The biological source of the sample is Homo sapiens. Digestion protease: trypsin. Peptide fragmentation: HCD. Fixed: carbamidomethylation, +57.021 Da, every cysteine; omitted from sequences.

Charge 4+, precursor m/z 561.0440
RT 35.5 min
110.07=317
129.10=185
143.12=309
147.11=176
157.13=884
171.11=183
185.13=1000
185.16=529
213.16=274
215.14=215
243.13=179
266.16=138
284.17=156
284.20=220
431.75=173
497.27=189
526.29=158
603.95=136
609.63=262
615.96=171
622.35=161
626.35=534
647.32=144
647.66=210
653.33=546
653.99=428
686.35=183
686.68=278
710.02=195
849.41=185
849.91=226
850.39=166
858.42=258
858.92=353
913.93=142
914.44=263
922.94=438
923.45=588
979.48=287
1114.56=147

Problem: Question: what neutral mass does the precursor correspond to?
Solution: With 1.00728 as the proton mass, (m/z − 1.00728) × 4 = 2240.147 Da.

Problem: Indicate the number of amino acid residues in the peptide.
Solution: A total of 19 residues.

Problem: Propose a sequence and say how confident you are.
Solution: LAVLEEETNKHDTHINIHK
Posterior probability: 0.99

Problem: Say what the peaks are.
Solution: 110.07 [H immonium], 129.10 [y1-18], 143.12 [int(AV-28)], 147.11 [y1], 157.13 [a2], 171.11 [int(AV)], 185.13 [b2], 185.16 [int(VL-28)], 213.16 [int(VL)], 215.14 [int(LE-28)], 243.13 [int(LE)], 266.16 [y2-18], 284.17 [y2], 284.20 [b3], 431.75 [y7^2+], 653.33 [b17^3+], 686.35 [y17^3+], 686.68 [y17^3+ 13C], 710.02 [y18^3+], 849.41 [y14-18^2+], 849.91 [y14-17^2+], 858.42 [y14^2+], 858.92 [y14^2+ 13C], 913.93 [y15-18^2+], 914.44 [b16-17^2+], 922.94 [y15^2+], 923.45 [y15^2+ 13C], 979.48 [y16^2+], 1114.56 [y9]

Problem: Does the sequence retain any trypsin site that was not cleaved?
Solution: Count: 1. Location: after K10.